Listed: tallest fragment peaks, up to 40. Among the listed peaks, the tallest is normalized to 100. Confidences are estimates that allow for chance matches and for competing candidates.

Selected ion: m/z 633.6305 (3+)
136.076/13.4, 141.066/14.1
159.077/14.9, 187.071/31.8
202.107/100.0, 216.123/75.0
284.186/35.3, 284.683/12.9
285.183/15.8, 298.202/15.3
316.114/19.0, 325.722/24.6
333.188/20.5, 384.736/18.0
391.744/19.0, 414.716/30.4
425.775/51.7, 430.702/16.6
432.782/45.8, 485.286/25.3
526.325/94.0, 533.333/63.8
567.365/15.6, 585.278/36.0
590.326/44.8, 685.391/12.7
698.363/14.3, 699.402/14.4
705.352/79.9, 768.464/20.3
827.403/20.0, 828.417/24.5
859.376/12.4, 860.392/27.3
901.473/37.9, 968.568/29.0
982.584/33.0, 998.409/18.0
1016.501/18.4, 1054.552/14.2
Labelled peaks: 333.188 = y3 +ASR | 590.326 = y6 +GSI | 705.352 = y7 +D | 901.473 = y9 +PV | 1016.501 = y10 +D | 187.071 = b2 +AD | 316.114 = b3 +E | 998.409 = b8 | 159.077 = a2 | 136.076 = Imm-Y
Match: ADEFEYKDPVDGSIASR
P(correct): 90%
Modifications: none; Formula: C82H123N21O31; Theoretical neutral mass: 1897.8694 Da; Mass error: +0.1 ppm; Matched intensity: 24%; Protein: Uncharacterized protein (Esi_0430_0005, D8LN90); Protein positions: 980-996; Organism: Ectocarpus siliculosus; Residues the ladder does not order: A1-D2, F4-K7, P9-V10, G12-I14, A15-R17

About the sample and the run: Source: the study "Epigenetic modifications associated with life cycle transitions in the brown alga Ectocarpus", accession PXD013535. The sample is from Ectocarpus siliculosus. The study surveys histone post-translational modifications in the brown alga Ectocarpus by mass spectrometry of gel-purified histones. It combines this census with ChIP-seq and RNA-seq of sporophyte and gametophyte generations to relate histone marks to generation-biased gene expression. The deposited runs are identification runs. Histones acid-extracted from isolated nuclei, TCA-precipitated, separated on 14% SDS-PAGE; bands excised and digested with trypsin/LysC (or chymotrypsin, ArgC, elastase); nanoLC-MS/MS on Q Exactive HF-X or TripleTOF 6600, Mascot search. Conditions of this sample: strain: Ec32; material: histones from isolated nuclei; extract: acid-extracted histones, SDS-PAGE gel band, protease digest. Proteolytic enzyme: trypsin. Measured on Q Exactive HF-X (HCD).